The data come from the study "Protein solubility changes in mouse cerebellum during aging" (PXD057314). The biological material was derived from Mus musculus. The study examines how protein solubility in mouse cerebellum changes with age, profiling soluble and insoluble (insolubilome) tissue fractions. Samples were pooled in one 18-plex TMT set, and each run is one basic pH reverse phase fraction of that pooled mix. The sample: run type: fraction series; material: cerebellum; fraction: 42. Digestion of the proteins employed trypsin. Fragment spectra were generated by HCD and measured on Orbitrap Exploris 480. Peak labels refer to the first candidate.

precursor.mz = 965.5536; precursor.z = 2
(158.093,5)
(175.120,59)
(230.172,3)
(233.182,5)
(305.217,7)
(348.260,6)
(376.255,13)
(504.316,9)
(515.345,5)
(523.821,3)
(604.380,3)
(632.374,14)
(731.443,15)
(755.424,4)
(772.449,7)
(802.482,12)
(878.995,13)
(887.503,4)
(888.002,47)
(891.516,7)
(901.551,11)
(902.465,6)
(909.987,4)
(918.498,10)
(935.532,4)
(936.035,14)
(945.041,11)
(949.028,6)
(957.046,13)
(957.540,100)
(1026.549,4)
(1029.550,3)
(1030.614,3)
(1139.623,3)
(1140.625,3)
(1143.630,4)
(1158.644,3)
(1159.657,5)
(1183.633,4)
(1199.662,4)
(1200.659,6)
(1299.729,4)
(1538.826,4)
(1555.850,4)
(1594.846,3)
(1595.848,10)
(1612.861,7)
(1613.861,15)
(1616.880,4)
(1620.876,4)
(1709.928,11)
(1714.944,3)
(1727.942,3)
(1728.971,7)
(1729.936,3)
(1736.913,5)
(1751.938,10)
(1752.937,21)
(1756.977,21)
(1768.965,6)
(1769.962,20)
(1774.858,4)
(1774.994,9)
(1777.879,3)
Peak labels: y1-17 at 158.093, y1 at 175.120, whole tag at 305.217, a1 at 348.260, b1 at 376.255, b2 at 504.316, y4 at 515.345, a3 at 604.380, b3 at 632.374, b4 at 731.443, y6-17 at 755.424, y6 at 772.449, b5 at 802.482, b6 at 901.551, prec-17^2 at 957.046, y8 at 1029.550, b8 at 1158.644, b8 M+1 at 1159.657, y10 at 1199.662
Candidate: [TMTpro]-AQQVAVQEQEIARR, very strong
Modifications: a TMTpro tag on the N-terminus | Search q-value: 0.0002 | From protein: Flotillin-1 (Flot1, O08917) | Residues: 262-275 | Organism: Mus musculus | Precursor neutral mass: 1929.093 Da | Residues whose order the peaks leave open: Q7-E8, Q9-E10, I11-R13